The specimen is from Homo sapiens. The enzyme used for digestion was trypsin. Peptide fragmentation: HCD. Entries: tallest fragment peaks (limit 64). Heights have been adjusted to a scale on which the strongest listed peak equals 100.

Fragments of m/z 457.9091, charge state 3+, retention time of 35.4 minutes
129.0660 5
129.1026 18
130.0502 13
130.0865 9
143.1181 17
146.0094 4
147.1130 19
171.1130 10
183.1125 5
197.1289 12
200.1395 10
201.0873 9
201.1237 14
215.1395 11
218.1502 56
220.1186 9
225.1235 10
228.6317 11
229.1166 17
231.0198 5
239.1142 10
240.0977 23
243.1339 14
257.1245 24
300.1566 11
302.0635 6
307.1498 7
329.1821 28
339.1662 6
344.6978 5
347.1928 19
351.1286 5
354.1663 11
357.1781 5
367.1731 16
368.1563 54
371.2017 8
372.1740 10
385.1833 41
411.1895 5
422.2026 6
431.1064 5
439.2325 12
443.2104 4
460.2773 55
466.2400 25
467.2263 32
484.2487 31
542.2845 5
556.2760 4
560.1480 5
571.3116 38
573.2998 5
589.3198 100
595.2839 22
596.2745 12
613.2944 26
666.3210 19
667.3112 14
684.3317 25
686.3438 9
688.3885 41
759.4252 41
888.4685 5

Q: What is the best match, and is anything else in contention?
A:
1) QQQVEAVELEAK (prob. 0.99)

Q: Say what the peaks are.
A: 589.3198 is y5, 218.1502 is y2, 460.2773 is y4, 368.1563 is b3-NH3, 759.4252 is y7, 385.1833 is b3, 688.3885 is y6, 571.3116 is y5-H2O, 467.2263 is b4-NH3, 484.2487 is b4, 329.1821 is y3-H2O, 613.2944 is b5, 466.2400 is b4-H2O, 684.3317 is b6, 257.1245 is b2, 240.0977 is b2-NH3, 595.2839 is b5-H2O, 347.1928 is y3, 666.3210 is b6-H2O, 147.1130 is y1, 129.1026 is y1-H2O, 143.1181 is int AV-CO, 229.1166 is int VE, 367.1731 is b3-H2O, 667.3112 is b6-NH3, 201.1237 is y2-NH3, 243.1339 is int EL, 300.1566 is int VEA, 354.1663 is int ELE-H2O, 215.1395 is int EL-CO, 225.1235 is int EL-H2O, 200.1395 is y2-H2O, 239.1142 is b2-H2O, 171.1130 is int AV, 372.1740 is int ELE, 201.0873 is int EA, 130.0865 is y1-NH3, 339.1662 is int QVE-H2O, 344.6978 is y6 2+, 888.4685 is y8, 357.1781 is int QVE, 443.2104 is int ELEA

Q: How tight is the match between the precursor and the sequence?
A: The calculated m/z is 457.9087, so the error is +1.0 ppm.

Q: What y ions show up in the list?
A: y1, y2, y3, y4, y5, y6, y7 and y8.

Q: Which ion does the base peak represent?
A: That's y5 at m/z 589.3198, in other words the last 5 residues (ELEAK), charge 1+.